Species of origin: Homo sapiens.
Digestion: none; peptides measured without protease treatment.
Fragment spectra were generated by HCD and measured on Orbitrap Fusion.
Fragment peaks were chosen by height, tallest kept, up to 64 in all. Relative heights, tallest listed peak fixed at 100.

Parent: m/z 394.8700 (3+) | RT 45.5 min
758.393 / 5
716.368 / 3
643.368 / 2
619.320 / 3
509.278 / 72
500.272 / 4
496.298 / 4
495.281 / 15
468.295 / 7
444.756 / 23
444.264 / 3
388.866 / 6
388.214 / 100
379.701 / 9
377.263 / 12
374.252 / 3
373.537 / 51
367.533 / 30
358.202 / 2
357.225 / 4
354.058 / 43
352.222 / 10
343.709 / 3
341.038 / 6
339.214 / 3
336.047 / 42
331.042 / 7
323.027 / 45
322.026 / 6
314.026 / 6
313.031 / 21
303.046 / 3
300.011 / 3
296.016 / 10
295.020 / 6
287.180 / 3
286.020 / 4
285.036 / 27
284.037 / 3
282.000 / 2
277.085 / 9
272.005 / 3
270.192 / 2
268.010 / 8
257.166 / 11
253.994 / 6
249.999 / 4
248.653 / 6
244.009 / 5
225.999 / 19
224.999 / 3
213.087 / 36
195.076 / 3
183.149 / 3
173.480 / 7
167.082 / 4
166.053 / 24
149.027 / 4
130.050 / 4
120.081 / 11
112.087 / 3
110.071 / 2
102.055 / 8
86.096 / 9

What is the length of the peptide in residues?
Number of residues: 9.

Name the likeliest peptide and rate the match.
RLSRFDIEM[Oxidation]
ID confidence: 0.99

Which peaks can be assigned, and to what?
y1: 166.053
b2: 270.192
b3: 357.225
b4^2+: 257.166
b6^2+: 388.214
b7^2+: 444.756
b8^2+: 509.278
y2-H2O: 277.085
b3-H2O: 339.214
b4-NH3: 496.298
b4-NH3^2+: 248.653
b5-NH3: 643.368
b6-NH3: 758.393
b6-NH3^2+: 379.701
b8-H2O^2+: 500.272
prec-CH4SO^3+: 373.537
prec-H2O^3+: 388.866
imm(L/I): 86.096
imm(E): 102.055
imm(R-NH3): 112.087
imm(F): 120.081

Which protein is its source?
Neurolysin, mitochondrial (NLN, Q9BYT8), residues 128 to 136.

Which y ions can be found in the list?
y1.

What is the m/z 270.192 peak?
m/z 270.192 is assigned as b2, that is, the first 2 residues (RL), charge 1+.

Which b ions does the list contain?
b2, b3, b4, b6, b7 and b8.